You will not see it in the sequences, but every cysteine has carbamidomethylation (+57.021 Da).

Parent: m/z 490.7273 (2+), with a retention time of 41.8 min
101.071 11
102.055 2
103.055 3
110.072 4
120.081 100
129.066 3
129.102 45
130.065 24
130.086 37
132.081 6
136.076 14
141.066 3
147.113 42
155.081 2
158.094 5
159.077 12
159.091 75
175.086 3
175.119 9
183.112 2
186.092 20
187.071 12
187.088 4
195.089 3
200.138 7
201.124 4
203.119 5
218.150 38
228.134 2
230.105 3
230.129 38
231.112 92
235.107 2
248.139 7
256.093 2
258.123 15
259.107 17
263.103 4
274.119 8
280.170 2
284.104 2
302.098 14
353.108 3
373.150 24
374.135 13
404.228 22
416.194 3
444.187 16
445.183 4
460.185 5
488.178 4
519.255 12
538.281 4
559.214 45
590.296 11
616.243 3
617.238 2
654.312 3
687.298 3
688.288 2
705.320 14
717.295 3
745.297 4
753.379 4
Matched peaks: 147.113 y1 +K; 218.150 y2 +A; 404.228 y3 +W; 519.255 y4 +D; 590.296 y5 +A; 705.320 y6 +D; 129.102 y1-H2O; 130.086 y1-NH3; 200.138 y2-H2O; 201.124 y2-NH3; 688.288 y6-NH3; 258.123 b2-H2O; 259.107 b2-NH3; 373.150 b3-H2O; 374.135 b3-NH3; 444.187 b4-H2O; 559.214 b5-H2O; 745.297 b6-H2O; 101.071 a1; 248.139 a2; 159.077 int DA-CO; 187.071 int DA; 235.107 int FD-CO; 263.103 int FD; 302.098 int DAD; 488.178 int DADW; 120.081 imm. F; 159.091 imm. W
Proposed peptide: QFDADWAK, 0.99
Modified residues: none
Molecular formula: C45H61N11O14
Error: +0.1 ppm
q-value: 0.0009
From protein: Trehalose 6-phosphate phosphatase (Tppl, Q9VM18)
Taxon: Drosophila melanogaster
Stretches of unproven order: Q1-F2

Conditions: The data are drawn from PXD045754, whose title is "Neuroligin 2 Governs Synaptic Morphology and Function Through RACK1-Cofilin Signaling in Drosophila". Sample organism: Drosophila melanogaster. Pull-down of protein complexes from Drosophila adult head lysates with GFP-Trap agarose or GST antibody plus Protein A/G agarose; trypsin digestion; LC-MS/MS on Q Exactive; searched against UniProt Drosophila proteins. Sample details: extract: affinity pull-down. Proteins were proteolysed with trypsin. Peptides were fragmented with HCD and the spectra were recorded on Q Exactive.